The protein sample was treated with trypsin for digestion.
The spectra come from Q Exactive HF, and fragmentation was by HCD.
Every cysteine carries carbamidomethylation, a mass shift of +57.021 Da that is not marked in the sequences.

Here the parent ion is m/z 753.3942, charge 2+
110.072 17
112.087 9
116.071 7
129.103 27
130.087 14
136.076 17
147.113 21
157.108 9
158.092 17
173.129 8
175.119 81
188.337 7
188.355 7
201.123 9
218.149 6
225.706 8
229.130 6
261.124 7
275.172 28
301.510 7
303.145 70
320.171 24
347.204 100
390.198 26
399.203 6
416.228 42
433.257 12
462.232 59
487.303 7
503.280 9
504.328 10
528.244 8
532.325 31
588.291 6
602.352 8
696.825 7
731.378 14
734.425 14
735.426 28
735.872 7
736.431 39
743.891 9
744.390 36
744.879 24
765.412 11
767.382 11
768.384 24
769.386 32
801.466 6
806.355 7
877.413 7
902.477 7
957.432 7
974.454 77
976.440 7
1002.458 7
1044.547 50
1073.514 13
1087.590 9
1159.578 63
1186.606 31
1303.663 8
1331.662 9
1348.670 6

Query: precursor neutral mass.
Multiplying (m/z − 1.00728) by 2 gives a neutral mass of 1504.774 Da.

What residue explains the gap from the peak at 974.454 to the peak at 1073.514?
The distance between the peaks is 99.060, which fits the residue mass of valine (V), 99.068.

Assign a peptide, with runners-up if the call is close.
YRLVPATGADDTAR (prob. 99%)

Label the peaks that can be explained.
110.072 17 ?
112.087 9 imm. R-NH3
116.071 7 ?
129.103 27 ?
130.087 14 ?
136.076 17 imm. Y
147.113 21 ?
157.108 9 y1-H2O
158.092 17 y1-NH3
173.129 8 ?
175.119 81 y1
188.337 7 ?
188.355 7 ?
201.123 9 ?
218.149 6 ?
225.706 8 ?
229.130 6 y2-NH3
261.124 7 ?
275.172 28 ?
301.510 7 ?
303.145 70 b2-NH3
320.171 24 b2
347.204 100 y3
390.198 26 ?
399.203 6 ?
416.228 42 b3-NH3
433.257 12 b3
462.232 59 y4
487.303 7 ?
503.280 9 ?
504.328 10 a4
528.244 8 ?
532.325 31 b4
588.291 6 ?
602.352 8 ?
696.825 7 ?
731.378 14 ?
734.425 14 ?
735.426 28 ?
735.872 7 ?
736.431 39 ?
743.891 9 ?
744.390 36 precursor-H2O++
744.879 24 precursor-NH3++
765.412 11 ?
767.382 11 ?
768.384 24 ?
769.386 32 ?
801.466 6 b7
806.355 7 ?
877.413 7 ?
902.477 7 ?
957.432 7 y10-NH3
974.454 77 y10
976.440 7 ?
1002.458 7 ?
1044.547 50 b10
1073.514 13 y11
1087.590 9 ?
1159.578 63 b11
1186.606 31 y12
1303.663 8 a13
1331.662 9 b13
1348.670 6 ?

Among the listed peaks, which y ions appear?
y1, y3, y4, y10, y11 and y12.